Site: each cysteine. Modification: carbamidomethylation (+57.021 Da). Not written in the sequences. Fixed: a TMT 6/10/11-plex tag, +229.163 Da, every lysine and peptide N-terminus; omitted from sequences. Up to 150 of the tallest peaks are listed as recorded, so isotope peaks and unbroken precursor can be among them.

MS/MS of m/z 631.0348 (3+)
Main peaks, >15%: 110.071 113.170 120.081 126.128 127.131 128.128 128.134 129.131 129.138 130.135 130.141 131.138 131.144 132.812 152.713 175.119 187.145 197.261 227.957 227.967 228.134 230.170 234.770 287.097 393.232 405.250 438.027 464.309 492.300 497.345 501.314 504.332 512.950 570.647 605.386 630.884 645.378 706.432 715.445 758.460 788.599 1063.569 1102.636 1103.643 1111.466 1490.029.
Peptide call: YVLTANGDLTIVQVR (99%)
Molecular formula: C82[13C]4H144N21[15N]O25
Calculated mass: 1890.0778 Da
Mass error: +2.5 ppm
Intensity explained: 52%
Bond coverage: 8 of 14
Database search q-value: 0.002
Precursor neutral mass: 1890.083 Da
Residues whose order the peaks leave open: A5-D8, T10-I11, V12-V14
Peak labels: reporter ion 131.138; y6 715.445; b3 605.386; y4 501.314; intact tag 230.170; reporter ion 127.131; reporter ion 128.128; reporter ion 129.131; reporter ion 128.134; b4 706.432; y1 175.119; reporter ion 126.128; b8 1063.569; b2 492.300; reporter ion 131.144; reporter ion 130.135; reporter ion 130.141; b1 393.232; reporter ion 129.138; a2 464.309; internal-NGD 287.097

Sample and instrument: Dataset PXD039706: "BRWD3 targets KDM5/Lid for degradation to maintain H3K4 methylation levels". The biological material was derived from Drosophila melanogaster. The sample: material: embryos; time: 18-24 h after egg laying; extract: anti-HA immunoprecipitation; mixed conditions: BRWD3-HA IP and Oregon-R control IP, 3 replicates each. The peptides come from proteins digested with trypsin. For these measurements the instrument was Orbitrap Fusion and fragmentation was done by HCD.